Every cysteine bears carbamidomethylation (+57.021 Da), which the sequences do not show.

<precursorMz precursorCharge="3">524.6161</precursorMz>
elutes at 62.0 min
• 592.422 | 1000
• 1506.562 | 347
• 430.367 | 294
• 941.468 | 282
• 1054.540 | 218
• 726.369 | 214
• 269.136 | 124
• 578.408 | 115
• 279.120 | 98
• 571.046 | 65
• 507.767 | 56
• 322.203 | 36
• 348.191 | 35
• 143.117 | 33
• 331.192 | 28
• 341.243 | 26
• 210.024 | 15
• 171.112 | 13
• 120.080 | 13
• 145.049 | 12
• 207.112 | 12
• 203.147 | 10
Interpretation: GLLSFISQSESLYK
Match probability: 90%
Modified residues: none; Formula: C72H114N16O23; Monoisotopic mass: 1570.8243 Da; Precursor error: +1.4 ppm; Measured neutral mass: 1570.826 Da; Residues the ladder does not order: G1-L2, L3-F5, S7-Q8, S9-K14
Identified fragments: imm. F 120.080; a2 143.117; b2 171.112; LSF internal 348.191; y6 726.369; y8 941.468; y9 1054.540

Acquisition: Protease used: trypsin. The data come from Q Exactive.